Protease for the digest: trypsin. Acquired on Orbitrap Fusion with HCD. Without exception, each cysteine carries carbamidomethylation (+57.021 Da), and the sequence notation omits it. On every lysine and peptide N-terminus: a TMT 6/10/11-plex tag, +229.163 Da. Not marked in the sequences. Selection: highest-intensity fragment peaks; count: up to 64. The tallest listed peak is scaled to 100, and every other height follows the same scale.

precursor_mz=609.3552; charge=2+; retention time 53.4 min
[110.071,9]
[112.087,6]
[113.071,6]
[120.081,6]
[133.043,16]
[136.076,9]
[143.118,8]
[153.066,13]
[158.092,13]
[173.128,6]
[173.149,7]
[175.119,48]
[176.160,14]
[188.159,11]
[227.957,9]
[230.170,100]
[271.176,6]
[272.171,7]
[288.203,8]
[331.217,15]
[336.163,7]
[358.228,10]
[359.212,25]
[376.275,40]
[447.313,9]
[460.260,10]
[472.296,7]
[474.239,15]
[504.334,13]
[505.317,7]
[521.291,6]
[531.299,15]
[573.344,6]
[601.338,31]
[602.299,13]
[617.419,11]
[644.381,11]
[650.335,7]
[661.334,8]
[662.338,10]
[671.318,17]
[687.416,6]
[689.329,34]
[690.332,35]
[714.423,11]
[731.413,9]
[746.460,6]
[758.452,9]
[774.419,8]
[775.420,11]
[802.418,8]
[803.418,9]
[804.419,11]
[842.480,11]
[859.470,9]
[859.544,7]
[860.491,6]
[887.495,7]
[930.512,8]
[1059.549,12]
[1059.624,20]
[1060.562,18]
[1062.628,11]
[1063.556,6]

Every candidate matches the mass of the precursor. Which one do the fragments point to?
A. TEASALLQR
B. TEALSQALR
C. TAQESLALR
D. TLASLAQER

Final answer: B, TEALSQALR.

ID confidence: confident
Matched peaks: 175.119 = y1, 288.203 = y2, 687.416 = y6, 758.452 = y7, 887.495 = y8, 331.217 = b1, 460.260 = b2, 531.299 = b3, 644.381 = b4, 731.413 = b5, 859.470 = b6, 930.512 = b7, 158.092 = y1-17, 271.176 = y2-17, 112.087 = immonium R-17, 230.170 = tag ion